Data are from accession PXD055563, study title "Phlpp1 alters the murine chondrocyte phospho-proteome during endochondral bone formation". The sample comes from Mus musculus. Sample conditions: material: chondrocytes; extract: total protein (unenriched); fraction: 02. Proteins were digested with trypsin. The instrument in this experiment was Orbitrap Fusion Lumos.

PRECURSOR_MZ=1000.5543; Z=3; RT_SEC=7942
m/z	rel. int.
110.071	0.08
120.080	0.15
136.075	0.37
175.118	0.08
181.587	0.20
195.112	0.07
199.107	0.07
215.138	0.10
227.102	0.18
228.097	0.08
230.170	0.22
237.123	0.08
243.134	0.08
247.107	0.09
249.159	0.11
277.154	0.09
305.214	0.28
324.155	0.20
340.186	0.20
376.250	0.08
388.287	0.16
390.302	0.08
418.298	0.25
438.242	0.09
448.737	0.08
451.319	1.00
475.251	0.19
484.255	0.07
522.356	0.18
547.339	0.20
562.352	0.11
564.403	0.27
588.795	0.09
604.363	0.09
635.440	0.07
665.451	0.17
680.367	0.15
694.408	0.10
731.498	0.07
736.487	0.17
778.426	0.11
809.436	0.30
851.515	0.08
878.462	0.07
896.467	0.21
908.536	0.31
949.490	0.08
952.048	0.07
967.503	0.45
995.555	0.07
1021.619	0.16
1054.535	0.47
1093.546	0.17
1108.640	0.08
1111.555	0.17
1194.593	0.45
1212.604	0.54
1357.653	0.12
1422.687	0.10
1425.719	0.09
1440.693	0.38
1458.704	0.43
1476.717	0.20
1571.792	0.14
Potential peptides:
- [+304.2071]-IEFDSASGTYTLYLIIGDATLK[+304.2071] | 99%
Molecular formula: C126[13C]14H221N25[15N]4O42 | Calculated mass: 2998.6400 Da | Intensity explained: 66% | Backbone bonds with an ion: 17 of 21 | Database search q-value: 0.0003 | Species: Mus musculus | Neutral mass: 2998.641 Da | Residues the ladder does not order: Y10-T11, L12-I15
Fragment matches:
ion	m/z
y1	451.319
b9	1212.604
b7	1054.535
b6	967.503
b9-H2O	1194.593
b11-H2O	1458.704
imm Y	136.075
y6	908.536
b4	809.436
cleaved tag	305.214
y2	564.403
b1	418.298
b5	896.467
b2	547.339
b11	1476.717
b8-H2O	1093.546
b8	1111.555
y4	736.487
y3	665.451
y7	1021.619
imm F	120.080
b12-H2O	1571.792
b10-H2O	1357.653
int LY-CO	249.159
int TL	215.138
b3	694.408
int LY	277.154
a1	390.302
y5	851.515
b6-H2O	949.490
b5-H2O	878.462